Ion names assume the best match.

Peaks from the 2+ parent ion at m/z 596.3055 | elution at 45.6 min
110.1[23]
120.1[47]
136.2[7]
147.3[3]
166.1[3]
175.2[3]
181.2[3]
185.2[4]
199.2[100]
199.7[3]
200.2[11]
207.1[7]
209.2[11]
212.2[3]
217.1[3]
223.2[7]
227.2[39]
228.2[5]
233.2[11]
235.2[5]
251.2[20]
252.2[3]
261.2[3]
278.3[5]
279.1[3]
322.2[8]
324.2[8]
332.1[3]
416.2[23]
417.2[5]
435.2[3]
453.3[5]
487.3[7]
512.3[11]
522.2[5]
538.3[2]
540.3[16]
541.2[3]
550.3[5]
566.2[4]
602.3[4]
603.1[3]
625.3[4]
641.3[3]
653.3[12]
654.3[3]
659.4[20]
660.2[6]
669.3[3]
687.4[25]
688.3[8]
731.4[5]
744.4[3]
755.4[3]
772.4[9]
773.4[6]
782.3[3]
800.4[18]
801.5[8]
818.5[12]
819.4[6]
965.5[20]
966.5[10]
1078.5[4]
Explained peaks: 166.1 y1+ | 416.2 y3+ | 487.3 y4+ | 602.3 y5+ | 731.4 y6+ | 818.5 y7+ | 965.5 y8+ | 1078.5 y9+ | 227.2 b2+ | 261.2 y2-H2O+ | 800.4 y7-H2O+ | 209.2 b2-H2O+ | 687.4 b6-H2O+ | 199.2 a2+ | 110.1 imm(H) | 120.1 imm(F) | 417.2 y3+ M+1 | 688.3 b6-H2O+ M+1 | 801.5 y7-H2O+ M+1 | 819.4 y7+ M+1 | 966.5 y8+ M+1
Assignment: ILFSEDAHLF
Reliability: near certain, 99%
Formula: C57H82N12O16
Precursor mass error: -0.6 ppm
Matched intensity: 60%
Bond coverage: 8 of 9
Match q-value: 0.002
Taxon: Apis mellifera

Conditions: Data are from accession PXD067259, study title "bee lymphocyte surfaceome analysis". organism=Apis mellifera. Recorded for this sample: material: hemocytes; extract: cell-surface tryptic shaving peptides. Proteins were subjected to digestion with trypsin. Fragment spectra were generated by HCD and measured on Orbitrap Exploris 240. The fragment scans are low resolution (about ±0.5 m/z).